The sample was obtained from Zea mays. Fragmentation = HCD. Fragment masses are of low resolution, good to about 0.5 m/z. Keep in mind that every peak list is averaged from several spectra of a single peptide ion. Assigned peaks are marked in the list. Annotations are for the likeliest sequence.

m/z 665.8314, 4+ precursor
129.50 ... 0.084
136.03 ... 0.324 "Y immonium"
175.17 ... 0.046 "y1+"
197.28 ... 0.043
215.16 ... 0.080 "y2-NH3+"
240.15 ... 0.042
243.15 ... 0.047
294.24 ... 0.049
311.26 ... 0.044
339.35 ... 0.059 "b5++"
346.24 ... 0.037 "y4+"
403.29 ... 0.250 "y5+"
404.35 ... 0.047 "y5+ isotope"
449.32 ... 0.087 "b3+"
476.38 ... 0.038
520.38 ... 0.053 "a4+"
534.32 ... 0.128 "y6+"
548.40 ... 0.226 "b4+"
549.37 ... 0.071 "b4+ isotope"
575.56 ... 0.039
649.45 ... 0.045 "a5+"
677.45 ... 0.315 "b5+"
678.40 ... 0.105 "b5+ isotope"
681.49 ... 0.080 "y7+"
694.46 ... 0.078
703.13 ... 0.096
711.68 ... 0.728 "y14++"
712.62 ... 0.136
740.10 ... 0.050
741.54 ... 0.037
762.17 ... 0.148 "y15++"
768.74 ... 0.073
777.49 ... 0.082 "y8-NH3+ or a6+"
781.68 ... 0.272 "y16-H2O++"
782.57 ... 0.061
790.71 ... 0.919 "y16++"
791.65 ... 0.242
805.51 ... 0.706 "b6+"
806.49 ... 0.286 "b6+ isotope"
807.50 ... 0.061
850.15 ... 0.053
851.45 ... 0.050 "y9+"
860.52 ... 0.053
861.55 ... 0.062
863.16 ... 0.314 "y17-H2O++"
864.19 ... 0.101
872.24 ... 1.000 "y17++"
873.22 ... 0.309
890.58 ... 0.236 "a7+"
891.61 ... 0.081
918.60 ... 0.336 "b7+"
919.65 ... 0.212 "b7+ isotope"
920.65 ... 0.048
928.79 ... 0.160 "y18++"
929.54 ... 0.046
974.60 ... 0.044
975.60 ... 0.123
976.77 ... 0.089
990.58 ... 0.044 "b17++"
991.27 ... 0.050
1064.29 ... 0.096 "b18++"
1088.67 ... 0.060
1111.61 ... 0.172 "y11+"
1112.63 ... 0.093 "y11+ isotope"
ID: REYVEQIYGTPGRPYGLFMGGGGR
Confidence: 0.99
Modifications: none
Formula: C119H178N34O34S
Intensity explained: 77%
Cleavages seen: 15 of 23